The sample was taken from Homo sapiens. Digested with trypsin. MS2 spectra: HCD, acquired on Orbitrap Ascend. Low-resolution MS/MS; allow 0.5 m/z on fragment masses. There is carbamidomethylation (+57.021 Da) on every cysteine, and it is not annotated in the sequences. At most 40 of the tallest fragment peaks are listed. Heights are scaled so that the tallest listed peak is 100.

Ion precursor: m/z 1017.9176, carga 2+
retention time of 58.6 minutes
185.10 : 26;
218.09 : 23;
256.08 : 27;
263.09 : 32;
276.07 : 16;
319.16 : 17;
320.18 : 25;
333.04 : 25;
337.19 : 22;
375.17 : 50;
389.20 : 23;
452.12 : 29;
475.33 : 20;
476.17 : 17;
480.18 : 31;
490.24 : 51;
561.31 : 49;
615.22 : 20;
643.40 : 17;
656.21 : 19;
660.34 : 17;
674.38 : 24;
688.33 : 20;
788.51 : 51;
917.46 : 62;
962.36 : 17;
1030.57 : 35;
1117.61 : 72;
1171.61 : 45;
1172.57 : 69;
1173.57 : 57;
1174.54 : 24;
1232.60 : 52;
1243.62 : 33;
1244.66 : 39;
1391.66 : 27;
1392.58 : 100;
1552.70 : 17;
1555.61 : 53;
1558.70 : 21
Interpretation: FDGCYCDSLENLADGYK[Label:13C(6)15N(2)]
P(correct): 0.99
Close rivals: n/a
Mods: a heavy SILAC label on K17; Mass error: -1.0 ppm; Matched intensity: 55%; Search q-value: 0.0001; Protein match: Alpha-galactosidase A (GLA, P06280); Location: 169-185; Organism: Homo sapiens; Order not shown by the fragments: F1-D2, G15-K17
Ion assignments: 263.09 b2, 320.18 b3, 375.17 y3, 452.12 a4, 480.18 b4, 490.24 y4, 561.31 y5, 615.22 a5, 643.40 b5, 674.38 y6, 788.51 y7, 917.46 y8, 1030.57 y9, 1117.61 y10, 1232.60 y11, 1392.58 y12, 1555.61 y13